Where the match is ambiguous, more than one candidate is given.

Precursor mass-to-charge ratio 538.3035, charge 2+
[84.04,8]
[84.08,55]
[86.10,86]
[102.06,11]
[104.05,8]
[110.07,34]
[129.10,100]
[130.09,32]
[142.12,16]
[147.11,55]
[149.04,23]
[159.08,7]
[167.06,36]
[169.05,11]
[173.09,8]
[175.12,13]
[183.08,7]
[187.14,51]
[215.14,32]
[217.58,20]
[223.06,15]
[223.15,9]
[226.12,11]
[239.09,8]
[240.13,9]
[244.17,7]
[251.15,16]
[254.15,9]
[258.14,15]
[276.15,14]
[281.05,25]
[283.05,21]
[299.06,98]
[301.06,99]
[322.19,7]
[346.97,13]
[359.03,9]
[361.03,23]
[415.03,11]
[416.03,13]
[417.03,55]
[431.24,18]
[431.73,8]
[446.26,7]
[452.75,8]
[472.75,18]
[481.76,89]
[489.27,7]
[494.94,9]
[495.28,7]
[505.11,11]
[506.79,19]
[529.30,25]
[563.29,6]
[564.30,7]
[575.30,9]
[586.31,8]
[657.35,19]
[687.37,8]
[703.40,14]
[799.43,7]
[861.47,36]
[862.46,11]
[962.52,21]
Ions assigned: 84.04 imm. E-H2O, 84.08 imm. K-NH3, 86.10 imm. L/I, 102.06 imm. E, 129.10 y(1)-H2O+, 130.09 y(1)-NH3+, 147.11 y(1)+, 187.14 a(2)+, 215.14 b(2)+, 244.17 a(3)+, 254.15 b(3)-H2O+, 258.14 y(2)-H2O+, 276.15 y(2)+, 431.24 y(8)++, 446.26 y(4)+, 472.75 y(9)-H2O++, 481.76 y(9)++, 529.30 precursor-H2O++, 575.30 y(5)+, 687.37 b(7)+, 703.40 y(6)+, 861.47 y(8)+, 962.52 y(9)+
Peptide: ITGTKEGIEK [0.99]
Chemical formula: C46H82N12O17
Calculated monoisotopic mass: 1074.5921 Da
Precursor error: +0.3 ppm
Backbone bonds with an ion: 8 of 9
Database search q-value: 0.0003
Measured neutral mass: 1074.592 Da
Residues whose order the peaks leave open: G3-T4

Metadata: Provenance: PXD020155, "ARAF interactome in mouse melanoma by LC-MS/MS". The specimen is from Mus musculus. Protein cleavage by trypsin. MS/MS on Q Exactive HF-X, fragmentation by HCD.